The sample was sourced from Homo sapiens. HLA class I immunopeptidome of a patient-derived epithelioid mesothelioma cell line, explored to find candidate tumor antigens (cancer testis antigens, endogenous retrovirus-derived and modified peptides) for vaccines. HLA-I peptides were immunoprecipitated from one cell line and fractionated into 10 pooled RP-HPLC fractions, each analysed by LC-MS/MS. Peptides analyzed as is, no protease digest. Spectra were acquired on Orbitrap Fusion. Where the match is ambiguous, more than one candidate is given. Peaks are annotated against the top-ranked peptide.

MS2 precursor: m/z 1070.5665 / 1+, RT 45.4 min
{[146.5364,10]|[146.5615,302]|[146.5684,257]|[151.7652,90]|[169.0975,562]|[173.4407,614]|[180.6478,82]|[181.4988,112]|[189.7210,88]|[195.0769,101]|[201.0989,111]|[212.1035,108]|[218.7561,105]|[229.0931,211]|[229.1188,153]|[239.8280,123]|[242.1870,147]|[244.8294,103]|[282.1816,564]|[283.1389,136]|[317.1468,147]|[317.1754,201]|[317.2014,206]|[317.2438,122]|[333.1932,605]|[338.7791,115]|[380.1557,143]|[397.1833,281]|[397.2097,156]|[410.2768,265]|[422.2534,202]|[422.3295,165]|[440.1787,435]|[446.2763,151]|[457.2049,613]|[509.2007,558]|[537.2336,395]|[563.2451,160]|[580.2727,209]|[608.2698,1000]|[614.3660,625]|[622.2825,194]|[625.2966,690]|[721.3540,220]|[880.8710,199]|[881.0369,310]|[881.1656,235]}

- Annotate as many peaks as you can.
  y2 = 333.1932, y3 = 446.2763, y5 = 614.3660, b2 = 229.1188, b4 = 457.2049, b6 = 625.2966, b4-NH3 = 440.1787, b5-NH3 = 537.2336, b6-NH3 = 608.2698, b7-NH3 = 721.3540, internal PAI = 282.1816, internal NPA = 283.1389, internal NNPA = 397.1833, internal PAIK = 410.2768

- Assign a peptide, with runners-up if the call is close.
  1. VENNPAIKW (firm, 99%)

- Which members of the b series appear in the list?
  b2, b4 and b6.

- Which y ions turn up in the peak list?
  y2, y3 and y5.

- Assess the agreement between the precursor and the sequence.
  That is an error of +3.3 ppm, since the calculated m/z is 1070.5629.

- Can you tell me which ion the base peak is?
  The peak at m/z 608.2698 belongs to b6-NH3, i.e. the first 6 residues (VENNPA), charge 1+ after loss of ammonia.